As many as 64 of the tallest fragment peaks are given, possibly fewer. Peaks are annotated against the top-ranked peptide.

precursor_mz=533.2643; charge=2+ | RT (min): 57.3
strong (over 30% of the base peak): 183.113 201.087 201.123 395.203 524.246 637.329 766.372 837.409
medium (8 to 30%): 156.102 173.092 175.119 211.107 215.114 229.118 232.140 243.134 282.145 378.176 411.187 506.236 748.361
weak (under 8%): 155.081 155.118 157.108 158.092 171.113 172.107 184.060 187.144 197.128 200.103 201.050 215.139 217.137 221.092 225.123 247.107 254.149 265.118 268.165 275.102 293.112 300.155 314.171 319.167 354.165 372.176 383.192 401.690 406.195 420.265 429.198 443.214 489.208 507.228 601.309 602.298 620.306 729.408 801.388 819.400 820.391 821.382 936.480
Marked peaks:
201.12 a2
837.41 y7
637.33 y5
395.20 y3
524.25 y4
201.09 internal-AE
766.37 y6
229.12 b2
282.15 b3-H2O
232.14 y2
748.36 y6-H2O
175.12 y1
173.09 internal-AE-CO
211.11 b2-H2O
378.18 y3-NH3
243.13 internal-EL
411.19 b4-H2O
506.24 y4-H2O
215.11 y2-NH3
158.09 y1-NH3
215.14 internal-EL-CO
314.17 internal-AEL
300.16 b3
225.12 internal-EL-H2O
443.21 internal-AELE
265.12 internal-EY-CO
171.11 internal-VA
620.31 y5-NH3
354.17 internal-ELE-H2O
936.48 y8
820.39 y7-NH3
372.18 internal-ELE
221.09 internal-YG
275.10 internal-EY-H2O
429.20 b4
157.11 y1-H2O
319.17 y5 2+
819.40 y7-H2O
406.20 internal-LEY
293.11 internal-EY
Candidate peptides:
#1 EVAELEYGR - confident
Chemical formula: C46H72N12O17; Precursor mass error: +0.2 ppm; Share of listed intensity explained: 87%; Bonds covered: 8 of 8; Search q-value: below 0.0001; Protein's organism: Ruegeria pomeroyi

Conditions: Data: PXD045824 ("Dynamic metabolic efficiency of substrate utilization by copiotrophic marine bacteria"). The study covers Alteromonas macleodii and Ruegeria pomeroyi DSS-3. Sample conditions: strain: DSS-3; material: cells; medium: glucose + acetate. Proteins were proteolysed with trypsin. For these measurements the instrument was Orbitrap Fusion.